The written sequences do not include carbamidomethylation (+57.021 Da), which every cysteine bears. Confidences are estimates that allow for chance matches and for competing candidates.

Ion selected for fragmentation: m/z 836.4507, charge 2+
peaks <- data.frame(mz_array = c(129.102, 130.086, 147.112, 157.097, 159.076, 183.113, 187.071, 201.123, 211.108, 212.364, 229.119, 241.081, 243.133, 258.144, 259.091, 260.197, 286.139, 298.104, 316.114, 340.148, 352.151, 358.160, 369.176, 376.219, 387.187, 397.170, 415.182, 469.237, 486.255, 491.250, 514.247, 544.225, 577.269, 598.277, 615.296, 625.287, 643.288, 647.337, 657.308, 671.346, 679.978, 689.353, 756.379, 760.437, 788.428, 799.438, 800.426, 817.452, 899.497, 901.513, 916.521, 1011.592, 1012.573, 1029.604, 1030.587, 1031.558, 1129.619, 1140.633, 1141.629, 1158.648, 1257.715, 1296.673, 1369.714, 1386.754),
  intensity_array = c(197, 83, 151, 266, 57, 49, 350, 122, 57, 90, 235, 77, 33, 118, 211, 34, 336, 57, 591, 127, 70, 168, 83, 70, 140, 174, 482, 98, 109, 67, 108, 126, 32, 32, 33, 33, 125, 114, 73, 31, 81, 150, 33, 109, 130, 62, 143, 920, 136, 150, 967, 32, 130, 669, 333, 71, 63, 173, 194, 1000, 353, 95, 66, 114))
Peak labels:
| m/z | ion |
|---|---|
| 147.11 | y1 +K |
| 376.22 | y3 +TQ |
| 491.25 | y4 +D |
| 647.34 | y5 +R |
| 760.44 | y6 +L |
| 817.45 | y7 +G |
| 916.52 | y8 +V |
| 1029.60 | y9 +I |
| 1158.65 | y10 +E |
| 1257.72 | y11 +V |
| 1386.75 | y12 +E |
| 157.10 | b2 +VG |
| 286.14 | b3 +E |
| 415.18 | b4 +E |
| 514.25 | b5 +V |
| 643.29 | b6 +E |
| 756.38 | b7 +I |
| 1296.67 | b12 |
| 130.09 | y1-NH3 |
| 799.44 | y7-H2O |
| 800.43 | y7-NH3 |
| 899.50 | y8-NH3 |
| 1011.59 | y9-H2O |
| 1012.57 | y9-NH3 |
| 1140.63 | y10-H2O |
| 1141.63 | y10-NH3 |
| 1369.71 | y12-NH3 |
| 397.17 | b4-H2O |
| 625.29 | b6-H2O |
| 129.10 | a2 |
| 258.14 | a3 |
| 387.19 | a4 |
| 486.26 | a5 |
| 615.30 | a6 |
| 159.08 | internal GE-CO |
| 187.07 | internal GE |
| 201.12 | internal EV-CO |
| 211.11 | internal EV-H2O |
| 229.12 | internal EV |
| 241.08 | internal EE-H2O |
| 243.13 | internal EI |
| 259.09 | internal EE |
| 298.10 | internal GEE-H2O |
| 316.11 | internal GEE |
| 340.15 | internal EEV-H2O |
| 358.16 | internal EEV |
Candidates, best first:
#1 VGEEVEIVGLRDTQK, low, 50%
#2 VGEEVEIVGIRDTQK, low, 50%
Measured neutral mass: 1670.887 Da

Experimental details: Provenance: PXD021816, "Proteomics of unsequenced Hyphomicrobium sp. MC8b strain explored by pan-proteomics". Sample: Hyphomicrobium sp. MC8b. Conditions of this sample: strain: MC8b; material: cells; medium: mineral minimal medium; time: exponential phase; genome: PRJEB40967. The peptides come from proteins digested with trypsin. Measured on Q Exactive HF.